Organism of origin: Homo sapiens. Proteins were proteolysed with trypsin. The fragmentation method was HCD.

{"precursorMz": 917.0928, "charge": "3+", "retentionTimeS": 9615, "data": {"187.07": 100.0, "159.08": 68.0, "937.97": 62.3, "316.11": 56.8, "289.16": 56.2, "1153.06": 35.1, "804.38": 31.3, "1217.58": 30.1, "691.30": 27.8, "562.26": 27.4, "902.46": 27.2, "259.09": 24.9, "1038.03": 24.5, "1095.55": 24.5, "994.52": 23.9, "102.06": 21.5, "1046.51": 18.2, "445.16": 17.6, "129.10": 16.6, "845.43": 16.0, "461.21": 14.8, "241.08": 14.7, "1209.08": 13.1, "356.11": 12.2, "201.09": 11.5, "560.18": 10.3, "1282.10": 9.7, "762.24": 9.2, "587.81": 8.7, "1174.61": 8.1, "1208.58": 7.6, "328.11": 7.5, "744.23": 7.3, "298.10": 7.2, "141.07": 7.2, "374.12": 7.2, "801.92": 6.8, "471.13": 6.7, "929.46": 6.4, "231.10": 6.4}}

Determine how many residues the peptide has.
The peptide has 25 residues.

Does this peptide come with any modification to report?
Modifications to report: none.

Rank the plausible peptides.
DAEEDDSLANSSDLLKELLETGDNR (confident)

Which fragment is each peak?
mz,ion
187.07,b2
159.08,a2
937.97,y17 2+
316.11,b3
289.16,y2
1153.06,y21 2+
804.38,y7
1217.58,y22 2+
691.30,y6
562.26,y5
902.46,y16 2+
259.09,EE internal
1038.03,y19 2+
1095.55,y20 2+
994.52,y18 2+
102.06,imm(E)
1046.51,y9
445.16,b4
845.43,y15 2+
461.21,y4
241.08,EE-H2O internal
1209.08,y22-NH3 2+
356.11,EED-H2O internal
201.09,AE internal
560.18,b5
1282.10,y23 2+
762.24,b7
587.81,y10 2+
1174.61,y10
1208.58,y22-H2O 2+
744.23,b7-H2O
298.10,b3-H2O
374.12,EED internal
801.92,y14 2+
929.46,y17-NH3 2+
231.10,ET internal